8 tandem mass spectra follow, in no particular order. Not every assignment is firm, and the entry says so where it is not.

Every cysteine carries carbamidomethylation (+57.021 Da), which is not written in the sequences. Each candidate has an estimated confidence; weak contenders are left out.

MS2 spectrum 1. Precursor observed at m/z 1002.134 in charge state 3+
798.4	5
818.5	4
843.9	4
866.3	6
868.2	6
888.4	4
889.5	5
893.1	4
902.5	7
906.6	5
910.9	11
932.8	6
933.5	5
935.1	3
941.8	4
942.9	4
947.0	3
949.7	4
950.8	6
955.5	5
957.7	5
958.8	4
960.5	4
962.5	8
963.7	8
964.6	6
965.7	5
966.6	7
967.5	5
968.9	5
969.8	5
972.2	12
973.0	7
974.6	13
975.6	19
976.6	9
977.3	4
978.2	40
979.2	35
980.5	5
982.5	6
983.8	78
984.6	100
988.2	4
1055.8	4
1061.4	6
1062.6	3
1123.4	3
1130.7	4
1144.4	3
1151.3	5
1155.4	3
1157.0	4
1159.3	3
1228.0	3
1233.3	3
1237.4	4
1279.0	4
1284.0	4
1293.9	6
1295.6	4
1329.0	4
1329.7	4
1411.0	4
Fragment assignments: none made
Proposed sequence: not identified
Measured neutral mass: 3003.380 Da

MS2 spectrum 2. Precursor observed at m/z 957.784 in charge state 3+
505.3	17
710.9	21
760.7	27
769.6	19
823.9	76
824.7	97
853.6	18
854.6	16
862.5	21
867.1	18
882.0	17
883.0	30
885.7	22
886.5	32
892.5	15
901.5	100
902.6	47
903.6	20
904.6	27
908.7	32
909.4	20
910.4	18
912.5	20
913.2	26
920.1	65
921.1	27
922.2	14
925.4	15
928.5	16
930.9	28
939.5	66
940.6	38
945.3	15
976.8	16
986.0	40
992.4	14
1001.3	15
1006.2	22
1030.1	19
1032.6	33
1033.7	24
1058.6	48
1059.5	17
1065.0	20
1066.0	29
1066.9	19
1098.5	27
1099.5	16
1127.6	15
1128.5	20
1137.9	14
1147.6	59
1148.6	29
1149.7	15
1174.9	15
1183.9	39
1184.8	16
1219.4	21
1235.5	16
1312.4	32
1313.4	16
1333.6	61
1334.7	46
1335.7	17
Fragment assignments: 505.3 y4 | 760.7 y13 2+ or b13-H2O 2+ | 769.6 b13 2+ | 853.6 y15 2+ or b14-H2O 2+ | 862.5 b14 2+ | 901.5 y8 | 902.6 y8 iso1 | 920.1 b15 2+ | 1032.6 y9 | 1033.7 y9 iso1 | 1098.5 b18 2+ | 1147.6 y10 | 1183.9 b20 2+ | 1219.4 b21 2+ | 1312.4 b22 2+ | 1333.6 y11 | 1334.7 y11 iso1
Proposed sequence: KPYWFNVETGESVWDMPEAVAWTK isolated at M+1, fairly high
Backbone bonds with an ion: 8 of 23 | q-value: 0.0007 | Organism: Chlamydomonas reinhardtii | Measured neutral mass: 2870.330 Da (M+1 peak)

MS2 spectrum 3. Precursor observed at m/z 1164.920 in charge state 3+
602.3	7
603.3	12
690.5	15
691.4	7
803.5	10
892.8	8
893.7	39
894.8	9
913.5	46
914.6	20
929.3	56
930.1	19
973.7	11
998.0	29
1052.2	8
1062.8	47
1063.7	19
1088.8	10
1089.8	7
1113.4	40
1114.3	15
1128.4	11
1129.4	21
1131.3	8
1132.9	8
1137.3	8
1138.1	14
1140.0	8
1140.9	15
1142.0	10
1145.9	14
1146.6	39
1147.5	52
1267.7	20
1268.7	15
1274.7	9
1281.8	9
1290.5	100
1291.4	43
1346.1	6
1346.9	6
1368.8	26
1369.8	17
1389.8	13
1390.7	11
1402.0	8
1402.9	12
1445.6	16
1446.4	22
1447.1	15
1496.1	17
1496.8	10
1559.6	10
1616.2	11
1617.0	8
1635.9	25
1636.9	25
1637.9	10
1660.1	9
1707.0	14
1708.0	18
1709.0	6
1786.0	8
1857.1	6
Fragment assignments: 602.3 b5 | 603.3 y5 | 690.5 y6 | 691.4 y6 iso1 | 803.5 y7 | 893.7 y16 2+ | 913.5 b8 | 914.6 b8 iso1 | 929.3 y17 2+ | 973.7 y9 | 1052.2 b20 2+ | 1062.8 y20 2+ | 1088.8 y10 | 1089.8 y10 iso1 | 1113.4 y21 2+ | 1267.7 b11 | 1268.7 b11 iso1 | 1274.7 y11 | 1290.5 y24 2+ | 1368.8 b12 | 1369.8 b12 iso1 | 1389.8 y12 | 1390.7 y12 iso1 | 1402.0 b26 2+ | 1445.6 b27 2+ or y27 2+ | 1616.2 b30 2+ | 1635.9 b15 | 1636.9 b15 iso1 | 1707.0 b16 | 1708.0 b16 iso1 | 1857.1 y17
Proposed sequence: EFPEVPTLPAWTPAVAPEAVDWDGLISEVLSR isolated at M+1, fairly high
Backbone bonds with an ion: 14 of 31 | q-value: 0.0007 | Organism: Chlamydomonas reinhardtii | Measured neutral mass: 3491.738 Da (M+1 peak)

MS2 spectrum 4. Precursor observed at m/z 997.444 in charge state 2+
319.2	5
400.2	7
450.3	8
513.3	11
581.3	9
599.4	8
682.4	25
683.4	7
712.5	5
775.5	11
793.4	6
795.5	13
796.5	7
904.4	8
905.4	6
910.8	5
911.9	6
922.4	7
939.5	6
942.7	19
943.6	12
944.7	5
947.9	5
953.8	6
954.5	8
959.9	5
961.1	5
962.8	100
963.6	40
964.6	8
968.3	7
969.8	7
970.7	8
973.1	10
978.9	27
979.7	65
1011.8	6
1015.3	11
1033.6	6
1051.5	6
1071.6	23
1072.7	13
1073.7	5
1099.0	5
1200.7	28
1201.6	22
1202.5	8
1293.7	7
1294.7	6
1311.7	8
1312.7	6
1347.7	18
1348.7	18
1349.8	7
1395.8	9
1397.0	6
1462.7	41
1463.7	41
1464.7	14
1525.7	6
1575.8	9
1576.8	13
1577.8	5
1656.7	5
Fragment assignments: 319.2 y3 | 400.2 b5-H2O | 450.3 y4 | 513.3 b6-H2O | 581.3 y5 | 682.4 y6 | 683.4 y6 iso1 | 775.5 b8-H2O | 793.4 b8 | 795.5 y7 | 796.5 y7 iso1 | 904.4 b9-H2O | 922.4 b9 | 939.5 y17 2+ | 942.7 y8 | 943.6 y8 iso1 | 1033.6 b10-H2O | 1051.5 b10 | 1071.6 y9 | 1072.7 y9 iso1 | 1200.7 y10 | 1201.6 y10 iso1 | 1293.7 b12-H2O | 1294.7 b12-H2O iso1 | 1311.7 b12 | 1312.7 b12 iso1 | 1347.7 y11 | 1348.7 y11 iso1 | 1462.7 y12 | 1463.7 y12 iso1 | 1525.7 b14-H2O | 1575.8 y13 | 1656.7 b15-H2O
Proposed sequence: DGSGTIDFEEFLTMMTAK isolated at M+1, high
Backbone bonds with an ion: 12 of 17 | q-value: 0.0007 | Organism: Chlamydomonas reinhardtii | Measured neutral mass: 1992.873 Da (M+1 peak)

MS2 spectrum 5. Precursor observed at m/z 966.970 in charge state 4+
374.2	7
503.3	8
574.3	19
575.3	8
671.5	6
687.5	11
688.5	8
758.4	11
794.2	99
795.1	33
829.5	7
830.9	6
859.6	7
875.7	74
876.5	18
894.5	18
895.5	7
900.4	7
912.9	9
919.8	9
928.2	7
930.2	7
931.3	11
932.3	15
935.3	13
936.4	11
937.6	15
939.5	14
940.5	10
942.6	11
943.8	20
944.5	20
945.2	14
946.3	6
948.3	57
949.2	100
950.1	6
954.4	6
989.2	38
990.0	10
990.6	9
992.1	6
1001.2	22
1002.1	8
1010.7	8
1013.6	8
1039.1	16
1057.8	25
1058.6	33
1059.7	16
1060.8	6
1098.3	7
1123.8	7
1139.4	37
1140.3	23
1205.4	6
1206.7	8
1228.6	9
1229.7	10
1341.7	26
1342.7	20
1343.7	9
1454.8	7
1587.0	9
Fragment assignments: 374.2 y4 | 503.3 y5 | 574.3 y6 | 575.3 y6 iso1 | 671.5 b11 2+ | 687.5 y7 | 758.4 y8 | 794.2 y16 2+ | 829.5 y9 | 875.7 y17 2+ | 894.5 b15 2+ | 932.3 y18 2+ | 944.5 y10 | 989.2 y20 2+ | 992.1 b18-H2O 2+ | 1001.2 b18 2+ | 1057.8 b19 2+ | 1058.6 y11 | 1059.7 y11 iso1 | 1139.4 b20 2+ | 1205.4 y24 2+ | 1228.6 b10 | 1341.7 b11 | 1342.7 b11 iso1 | 1454.8 b12 | 1587.0 y16
Proposed sequence: FAPFDQDFFLILDM[Oxidation]AVGGLYPGFNINDAAIAEGAAR isolated at M+2, medium; else FAPFDQDFFLILDM[Oxidation]AVGGLYPGFN[Deamidated]INDAAIAEGAAR isolated at M+1, very low; else FAPFDQDFFLILDM[Oxidation]AVGGLYPGFNIN[Deamidated]DAAIAEGAAR isolated at M+1, very low
Organism: Chlamydomonas reinhardtii | Measured neutral mass: 3863.851 Da (M+2 peak)

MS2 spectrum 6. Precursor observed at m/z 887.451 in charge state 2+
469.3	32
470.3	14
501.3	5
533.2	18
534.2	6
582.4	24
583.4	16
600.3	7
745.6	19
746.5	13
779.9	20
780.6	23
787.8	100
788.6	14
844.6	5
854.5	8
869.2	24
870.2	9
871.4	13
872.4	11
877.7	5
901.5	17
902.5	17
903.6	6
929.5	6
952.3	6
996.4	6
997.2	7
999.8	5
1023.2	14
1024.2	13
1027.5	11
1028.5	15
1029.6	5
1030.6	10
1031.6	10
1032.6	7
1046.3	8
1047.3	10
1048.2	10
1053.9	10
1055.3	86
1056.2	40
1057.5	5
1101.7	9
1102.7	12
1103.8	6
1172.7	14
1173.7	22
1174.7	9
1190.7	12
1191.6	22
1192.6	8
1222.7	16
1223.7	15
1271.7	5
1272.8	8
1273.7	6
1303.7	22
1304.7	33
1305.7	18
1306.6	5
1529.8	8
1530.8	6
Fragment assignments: 469.3 y4 | 501.3 b4 | 582.4 y5 | 600.3 b5 | 745.6 y6 | 844.6 y7 | 854.5 b8-NH3 | 871.4 b8 | 877.7 precursor-H2O 2+ | 901.5 y8 | 1027.5 b10 | 1030.6 y9 | 1101.7 y10 | 1172.7 y11 | 1190.7 b11 | 1271.7 y12 | 1303.7 b12
Proposed sequence: NAEWVAAEGVYLPQPK isolated at M+2, high
Backbone bonds with an ion: 9 of 15 | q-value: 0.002 | Organism: Chlamydomonas reinhardtii | Measured neutral mass: 1772.887 Da (M+2 peak)

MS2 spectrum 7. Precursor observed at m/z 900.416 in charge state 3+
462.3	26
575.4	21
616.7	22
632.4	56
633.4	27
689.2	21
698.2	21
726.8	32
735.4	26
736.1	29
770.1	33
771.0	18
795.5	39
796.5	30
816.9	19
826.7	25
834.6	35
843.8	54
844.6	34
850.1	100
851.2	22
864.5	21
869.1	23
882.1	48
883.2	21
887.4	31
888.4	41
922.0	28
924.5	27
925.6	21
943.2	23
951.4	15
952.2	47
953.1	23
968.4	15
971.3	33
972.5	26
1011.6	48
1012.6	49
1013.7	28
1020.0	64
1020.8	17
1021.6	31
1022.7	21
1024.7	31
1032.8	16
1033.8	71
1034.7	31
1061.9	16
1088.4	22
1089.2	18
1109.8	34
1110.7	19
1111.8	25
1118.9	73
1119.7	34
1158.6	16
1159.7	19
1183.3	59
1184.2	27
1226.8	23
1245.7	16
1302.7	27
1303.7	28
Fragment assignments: 462.3 y4 | 575.4 y5 | 616.7 b12 2+ | 632.4 y6 | 633.4 y6 iso1 | 698.2 b13 2+ | 726.8 b14 2+ | 770.1 b15 2+ | 795.5 y7 | 843.8 b16 2+ | 869.1 y16 2+ | 924.5 y8 | 951.4 b18 2+ | 1011.6 y9 | 1061.9 b20 2+ | 1158.6 y10 | 1245.7 y11 | 1302.7 y12
Proposed sequence: GFRPGDCVAALSYGSFSEYGIESAR isolated at M+3, high
Backbone bonds with an ion: 11 of 24 | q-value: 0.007 | Organism: Chlamydomonas reinhardtii | Measured neutral mass: 2698.226 Da (M+3 peak)

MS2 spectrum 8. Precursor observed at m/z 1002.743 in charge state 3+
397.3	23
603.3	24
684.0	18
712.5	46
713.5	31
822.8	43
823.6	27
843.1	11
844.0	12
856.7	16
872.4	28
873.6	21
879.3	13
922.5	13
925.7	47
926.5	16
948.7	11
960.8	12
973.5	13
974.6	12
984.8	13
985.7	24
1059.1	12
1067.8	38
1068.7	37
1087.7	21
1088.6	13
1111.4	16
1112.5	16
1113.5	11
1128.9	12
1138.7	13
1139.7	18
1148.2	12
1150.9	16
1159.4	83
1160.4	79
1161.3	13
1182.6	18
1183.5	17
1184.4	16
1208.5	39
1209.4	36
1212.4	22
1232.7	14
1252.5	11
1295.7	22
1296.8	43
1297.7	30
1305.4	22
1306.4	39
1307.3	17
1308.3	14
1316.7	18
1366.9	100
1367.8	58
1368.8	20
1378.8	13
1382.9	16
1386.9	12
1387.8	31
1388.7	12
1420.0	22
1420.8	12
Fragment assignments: 397.3 y3 | 712.5 y6 | 872.4 y7 | 973.5 y8 | 1067.8 b19 2+ | 1087.7 y9 | 1088.6 y9 iso1 | 1111.4 b10 | 1138.7 b20-H2O 2+ | 1182.6 b11 | 1232.7 y10-H2O | 1295.7 b12 | 1305.4 b23 2+ | 1386.9 b24 2+
Proposed sequence: TLCGGDTCM[Oxidation]VALSDEEYNTCPAFYSK isolated at M+1, medium; else TLCGGDTCM[Oxidation]VALSDEEYN[Deamidated]TCPAFYSK, very low
Organism: Chlamydomonas reinhardtii | Measured neutral mass: 3005.207 Da (M+1 peak)

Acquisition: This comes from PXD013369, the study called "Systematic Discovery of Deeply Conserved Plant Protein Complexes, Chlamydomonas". The sample was taken from Chlamydomonas reinhardtii. The peptides result from digestion with trypsin. The fragment scans are low resolution (about ±0.5 m/z).